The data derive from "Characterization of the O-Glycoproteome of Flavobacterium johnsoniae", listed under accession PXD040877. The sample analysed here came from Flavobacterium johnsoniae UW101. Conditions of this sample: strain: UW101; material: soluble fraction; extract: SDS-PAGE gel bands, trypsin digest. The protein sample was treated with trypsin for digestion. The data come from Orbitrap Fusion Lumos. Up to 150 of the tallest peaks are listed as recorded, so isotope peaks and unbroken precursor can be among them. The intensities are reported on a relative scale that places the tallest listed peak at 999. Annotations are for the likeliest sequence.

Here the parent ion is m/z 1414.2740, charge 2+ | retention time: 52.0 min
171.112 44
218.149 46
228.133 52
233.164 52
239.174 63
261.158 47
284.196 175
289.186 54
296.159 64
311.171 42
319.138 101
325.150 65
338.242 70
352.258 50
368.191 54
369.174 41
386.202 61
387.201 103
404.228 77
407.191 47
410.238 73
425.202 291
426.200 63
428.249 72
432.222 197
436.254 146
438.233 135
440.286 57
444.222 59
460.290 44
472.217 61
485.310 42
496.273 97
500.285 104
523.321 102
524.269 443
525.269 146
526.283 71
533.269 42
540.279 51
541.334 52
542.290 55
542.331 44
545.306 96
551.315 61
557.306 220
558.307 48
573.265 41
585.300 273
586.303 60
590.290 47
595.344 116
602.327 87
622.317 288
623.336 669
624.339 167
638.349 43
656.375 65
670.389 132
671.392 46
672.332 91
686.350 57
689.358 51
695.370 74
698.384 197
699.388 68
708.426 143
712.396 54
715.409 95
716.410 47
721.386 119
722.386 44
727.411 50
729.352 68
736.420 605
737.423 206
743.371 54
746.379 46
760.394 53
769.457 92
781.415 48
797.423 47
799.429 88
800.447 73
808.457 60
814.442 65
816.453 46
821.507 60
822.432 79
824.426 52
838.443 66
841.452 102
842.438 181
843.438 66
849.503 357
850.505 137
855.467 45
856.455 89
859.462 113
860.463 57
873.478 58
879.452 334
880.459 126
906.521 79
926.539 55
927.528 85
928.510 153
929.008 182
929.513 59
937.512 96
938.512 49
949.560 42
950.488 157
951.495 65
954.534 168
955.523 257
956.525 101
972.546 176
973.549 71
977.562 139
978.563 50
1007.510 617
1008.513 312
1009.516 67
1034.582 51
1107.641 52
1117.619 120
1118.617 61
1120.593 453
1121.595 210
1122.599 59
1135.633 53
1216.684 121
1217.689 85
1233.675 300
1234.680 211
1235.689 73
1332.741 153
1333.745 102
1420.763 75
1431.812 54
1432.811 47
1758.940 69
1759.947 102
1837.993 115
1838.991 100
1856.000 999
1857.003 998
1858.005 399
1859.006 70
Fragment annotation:
y2: 218.15
y3: 289.19
y4: 436.25
y6: 622.32
y7: 721.39
y8: 822.43
y9: 879.45
y10: 950.49
y11: 1007.51
y12: 1120.59
y13: 1233.68
y14: 1332.74
y15: 1431.81
y18: 1758.94
y19: 1856.00
y19 2+: 928.51
b2: 171.11
b3: 284.20
b6: 602.33
b7: 715.41
b8: 816.45
b9: 873.48
b10: 972.55
y19-H2O: 1837.99
b6-NH3: 585.30
b7-NH3: 698.38
b8-NH3: 799.43
b9-H2O: 855.47
b9-NH3: 856.46
b10-H2O: 954.53
b10-NH3: 955.52
int. NI: 228.13
int. LF-CO: 233.16
int. LF: 261.16
int. PPT: 296.16
int. FGN: 319.14
int. GNIT: 386.20
int. PPTE: 425.20
int. LFGN: 432.22
int. PPTEV: 524.27
int. PTEVV: 526.28
int. PPTEVV: 623.34
int. PPTEV isotope: 525.27
b6-NH3 isotope: 586.30
int. PPTEVV isotope: 624.34
b7-NH3 isotope: 699.39
b7 isotope: 716.41
y7 isotope: 722.39
y9 isotope: 880.46
y19 2+ isotope: 929.01
y19 2+ 2nd isotope: 929.51
y10 isotope: 951.50
b10-NH3 isotope: 956.53
b10 isotope: 973.55
y11 isotope: 1008.51
y11 2nd isotope: 1009.52
y12 isotope: 1121.60
y12 2nd isotope: 1122.60
y13 isotope: 1234.68
y13 2nd isotope: 1235.69
y14 isotope: 1333.75
y15 isotope: 1432.81
y18 isotope: 1759.95
y19-H2O isotope: 1838.99
y19 isotope: 1857.00
y19 2nd isotope: 1858.01
y19 3rd isotope: 1859.01
ID: GLLFGNITGVPPTEVVILGAGTVGEFAAK
How sure: confident, 99%
Modified residues: none; Calculated monoisotopic mass: 2826.5531 Da; Precursor error: -7.0 ppm; Intensity explained: 63%; Bonds covered: 21 of 28; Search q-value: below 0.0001; Protein's organism: Flavobacterium johnsoniae; Precursor neutral mass: 2826.533 Da; Residues whose order the peaks leave open: G1-L2, F4-N6, P12-E14, G24-E25, A28-K29